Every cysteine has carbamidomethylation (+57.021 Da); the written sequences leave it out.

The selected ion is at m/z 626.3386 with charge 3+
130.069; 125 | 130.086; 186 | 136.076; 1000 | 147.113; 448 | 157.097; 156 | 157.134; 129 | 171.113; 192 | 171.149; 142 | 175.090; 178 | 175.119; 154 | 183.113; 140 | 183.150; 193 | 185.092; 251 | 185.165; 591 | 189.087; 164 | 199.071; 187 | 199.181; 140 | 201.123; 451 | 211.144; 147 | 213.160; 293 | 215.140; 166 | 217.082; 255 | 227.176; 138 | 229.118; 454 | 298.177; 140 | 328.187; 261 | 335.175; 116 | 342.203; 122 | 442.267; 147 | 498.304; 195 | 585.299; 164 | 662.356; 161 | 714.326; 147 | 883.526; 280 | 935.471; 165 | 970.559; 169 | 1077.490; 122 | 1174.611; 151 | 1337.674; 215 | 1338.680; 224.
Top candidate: IVEVVYDDYALVHTIK
Probability: 0.90
Modified residues: none; Molecular formula: C88H137N19O26; Calculated mass: 1875.9982 Da; Mass error: -2.3 ppm; Matched intensity: 41%; Cleavages seen: 6 of 15; Protein: Lipocalin (LIPO, E6ZIH5); Organism: Dicentrarchus labrax; Order taken from the database: I1-V2, D7-V12, H13-I15
Matched peaks: 136.076 [immonium Y], 185.165 [a2], 147.113 [y1], 213.160 [b2], 328.187 [VEV internal], 1338.680 [y11 13C], 1337.674 [y11], 498.304 [y4], 130.086 [y1-NH3], 1174.611 [y10], 342.203 [b3]

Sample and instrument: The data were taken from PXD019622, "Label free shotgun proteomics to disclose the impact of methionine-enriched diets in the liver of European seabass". The sample analysed here came from Dicentrarchus labrax. The peptides come from proteins digested with trypsin. Spectrometer: Q Exactive.